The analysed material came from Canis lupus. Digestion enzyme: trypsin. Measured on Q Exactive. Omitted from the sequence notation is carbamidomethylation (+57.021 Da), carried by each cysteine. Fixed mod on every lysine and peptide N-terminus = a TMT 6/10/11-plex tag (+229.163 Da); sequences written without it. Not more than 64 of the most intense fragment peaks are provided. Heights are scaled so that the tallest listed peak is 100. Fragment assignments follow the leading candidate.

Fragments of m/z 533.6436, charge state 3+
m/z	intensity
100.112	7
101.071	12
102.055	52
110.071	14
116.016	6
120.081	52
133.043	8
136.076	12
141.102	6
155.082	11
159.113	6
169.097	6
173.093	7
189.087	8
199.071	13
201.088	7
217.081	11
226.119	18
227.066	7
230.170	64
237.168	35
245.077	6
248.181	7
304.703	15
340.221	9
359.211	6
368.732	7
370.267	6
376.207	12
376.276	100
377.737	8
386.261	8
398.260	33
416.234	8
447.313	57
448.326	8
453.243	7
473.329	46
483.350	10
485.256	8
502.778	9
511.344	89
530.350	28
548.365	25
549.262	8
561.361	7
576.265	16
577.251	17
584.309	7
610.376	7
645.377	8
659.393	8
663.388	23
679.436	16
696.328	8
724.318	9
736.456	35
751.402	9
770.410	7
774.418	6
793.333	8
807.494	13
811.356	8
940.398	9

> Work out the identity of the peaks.
376.276 is y1 | 511.344 is b3 | 230.170 is whole tag | 447.313 is y2 | 102.055 is imm(E) | 736.456 is b6 | 398.260 is b2 | 530.350 is y3-H2O | 548.365 is y3 | 663.388 is y4 | 226.119 is internal PAG | 679.436 is b5 | 199.071 is internal DT-H2O | 807.494 is b7 | 217.081 is internal DT | 155.082 is internal TA-H2O | 483.350 is a3 | 645.377 is y4-H2O | 189.087 is internal DT-CO | 227.066 is internal ED-H2O | 201.088 is internal AE | 173.093 is internal TA | 141.102 is internal PA-CO | 169.097 is internal PA | 370.267 is a2 | 245.077 is internal ED | 774.418 is y5-H2O

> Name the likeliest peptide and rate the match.
PALPAGAEDTAK
ID confidence: 0.99

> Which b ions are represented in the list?
b2, b3, b5, b6 and b7.

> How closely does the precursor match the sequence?
Error +0.5 ppm vs. calculated m/z 533.6433.

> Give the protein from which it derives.
Gelsolin (GSN, A0A8I3P0N3), residues 367 to 378.